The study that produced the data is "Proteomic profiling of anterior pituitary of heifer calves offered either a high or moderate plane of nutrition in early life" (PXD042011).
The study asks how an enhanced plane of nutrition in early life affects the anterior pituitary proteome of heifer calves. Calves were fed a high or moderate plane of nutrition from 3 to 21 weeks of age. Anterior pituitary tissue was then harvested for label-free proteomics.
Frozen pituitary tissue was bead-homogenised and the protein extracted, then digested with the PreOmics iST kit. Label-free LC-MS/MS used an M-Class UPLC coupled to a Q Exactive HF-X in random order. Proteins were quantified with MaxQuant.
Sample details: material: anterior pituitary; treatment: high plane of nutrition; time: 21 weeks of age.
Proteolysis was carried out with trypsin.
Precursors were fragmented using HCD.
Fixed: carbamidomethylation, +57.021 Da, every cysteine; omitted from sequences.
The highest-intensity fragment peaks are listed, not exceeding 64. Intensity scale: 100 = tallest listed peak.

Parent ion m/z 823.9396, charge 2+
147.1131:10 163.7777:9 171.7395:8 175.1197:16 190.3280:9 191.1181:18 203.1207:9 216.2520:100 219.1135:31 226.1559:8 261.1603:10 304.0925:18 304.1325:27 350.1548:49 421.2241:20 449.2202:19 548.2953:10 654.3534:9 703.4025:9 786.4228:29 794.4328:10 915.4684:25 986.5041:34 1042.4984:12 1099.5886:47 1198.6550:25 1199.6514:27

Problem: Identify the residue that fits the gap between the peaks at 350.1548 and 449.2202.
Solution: They sit 99.0654 apart, and that matches valine (V) (residue mass 99.0684).

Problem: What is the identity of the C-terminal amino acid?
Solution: That is arginine (R).

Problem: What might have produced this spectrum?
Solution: FAMVVIAEPLQSWR
ID confidence: 99%
Alternative assignments: none in contention

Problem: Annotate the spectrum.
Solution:
b3: 350.1548
y9: 1099.5886
y8: 986.5041
b2: 219.1135
y6: 786.4228
b11: 1199.6514
y7: 915.4684
y10: 1198.6550
a4: 421.2241
b4: 449.2202
a2: 191.1181
y1: 175.1197
b5: 548.2953

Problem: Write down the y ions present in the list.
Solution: y1, y6, y7, y8, y9 and y10.